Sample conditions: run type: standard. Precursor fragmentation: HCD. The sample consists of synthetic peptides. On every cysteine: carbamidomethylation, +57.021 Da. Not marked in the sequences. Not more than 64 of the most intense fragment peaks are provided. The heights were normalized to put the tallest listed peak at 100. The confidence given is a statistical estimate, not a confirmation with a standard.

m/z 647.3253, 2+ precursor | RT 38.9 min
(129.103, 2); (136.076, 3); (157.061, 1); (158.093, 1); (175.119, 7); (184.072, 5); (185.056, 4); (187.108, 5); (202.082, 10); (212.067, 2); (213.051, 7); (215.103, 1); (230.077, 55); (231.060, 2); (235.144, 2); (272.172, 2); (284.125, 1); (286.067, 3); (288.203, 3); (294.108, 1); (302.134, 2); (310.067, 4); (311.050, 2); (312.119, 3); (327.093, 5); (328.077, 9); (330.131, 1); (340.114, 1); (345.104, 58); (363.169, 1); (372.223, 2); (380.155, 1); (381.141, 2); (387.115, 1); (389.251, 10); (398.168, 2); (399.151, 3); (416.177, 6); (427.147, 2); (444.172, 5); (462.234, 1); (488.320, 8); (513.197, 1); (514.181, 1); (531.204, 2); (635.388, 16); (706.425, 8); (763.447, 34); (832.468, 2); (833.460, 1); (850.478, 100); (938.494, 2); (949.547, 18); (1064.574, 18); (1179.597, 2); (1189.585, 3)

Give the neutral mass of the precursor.
Computed: 1292.636 Da. Method: (m/z − 1.00728) × 2.

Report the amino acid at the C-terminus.
Arginine (R)

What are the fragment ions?
y1 +R (175.119), y2 +L (288.203), y3 +T (389.251), y4 +V (488.320), y5 +F (635.388), y6 +A (706.425), y7 +G (763.447), y8 +S (850.478), y9 +V (949.547), y10 +D (1064.574), y11 +D (1179.597), b2 +ND (230.077), b3 +D (345.104), b4 +V (444.172), b5 +S (531.204), y1-NH3 (158.093), y3-NH3 (372.223), y8-H2O (832.468), y8-NH3 (833.460), b2-H2O (212.067), b2-NH3 (213.051), b3-H2O (327.093), b3-NH3 (328.077), b4-NH3 (427.147), b5-H2O (513.197), b5-NH3 (514.181), a2 (202.082), a4 (416.177), internal VS (187.108), internal DV (215.103), internal DD (231.060), internal DVS-H2O (284.125), internal DVS (302.134), internal DDV (330.131), internal SGAF (363.169)

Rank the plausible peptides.
NDDVSGAFVTLR
Confidence in the match: 99%
Competing matches: none

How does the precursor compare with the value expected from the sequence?
The calculated m/z equals 647.3253; accordingly, the error equals 0.0 ppm.